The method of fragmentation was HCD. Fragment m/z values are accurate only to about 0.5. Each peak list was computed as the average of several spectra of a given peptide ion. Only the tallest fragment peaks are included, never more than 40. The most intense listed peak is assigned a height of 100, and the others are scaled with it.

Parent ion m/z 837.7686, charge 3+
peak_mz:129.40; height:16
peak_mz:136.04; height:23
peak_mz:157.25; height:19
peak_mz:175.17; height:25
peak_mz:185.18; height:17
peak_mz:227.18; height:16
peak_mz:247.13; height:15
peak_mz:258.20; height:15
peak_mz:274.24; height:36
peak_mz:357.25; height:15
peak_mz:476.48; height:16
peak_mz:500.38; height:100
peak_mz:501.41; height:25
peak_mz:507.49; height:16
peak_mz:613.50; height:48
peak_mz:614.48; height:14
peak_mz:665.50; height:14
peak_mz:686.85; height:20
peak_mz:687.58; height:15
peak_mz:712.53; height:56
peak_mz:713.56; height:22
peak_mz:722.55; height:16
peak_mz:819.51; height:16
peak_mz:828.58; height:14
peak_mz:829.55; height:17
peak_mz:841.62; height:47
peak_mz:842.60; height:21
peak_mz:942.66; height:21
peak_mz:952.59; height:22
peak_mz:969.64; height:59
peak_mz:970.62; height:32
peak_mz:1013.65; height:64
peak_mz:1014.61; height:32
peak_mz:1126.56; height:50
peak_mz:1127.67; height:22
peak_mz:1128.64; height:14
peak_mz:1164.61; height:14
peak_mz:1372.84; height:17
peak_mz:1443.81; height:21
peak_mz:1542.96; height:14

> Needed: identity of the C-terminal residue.
That is arginine (R).

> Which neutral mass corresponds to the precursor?
A neutral mass of 2510.284 Da follows from (m/z − 1.00728) × 3.

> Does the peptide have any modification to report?
No, none.

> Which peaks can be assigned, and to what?
y(1)	175.17
y(2)	274.24
y(4)	500.38
y(5)	613.50
y(6)	712.53
y(7)	841.62
y(8)	969.64
b(2)	185.18
b(6)	665.50
b(7)	828.58
b(8)	942.66
b(9)	1013.65
b(9)++	507.49
b(10)	1126.56
b(12)	1372.84
b(12)++	686.85
b(13)	1443.81
b(13)++	722.55
b(14)	1542.96
y(8)-NH3	952.59
a(2) or y(1)-H2O	157.25
imm Y	136.04
y(4) isotope	501.41
y(5) isotope	614.48
y(6) isotope	713.56
y(8) isotope	970.62
b(9) isotope	1014.61
b(10) isotope	1127.67

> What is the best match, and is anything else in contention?
AIITEHYNAIMDAVQEVLPEVR
Match probability: 99%
Other contenders: n/a

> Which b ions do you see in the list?
b2, b6, b7, b8, b9, b10, b12, b13 and b14.

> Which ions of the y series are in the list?
y1, y2, y4, y5, y6, y7 and y8.

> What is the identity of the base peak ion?
m/z 500.38 is identified as y(4), representing the last 4 residues (PEVR), charge 1+.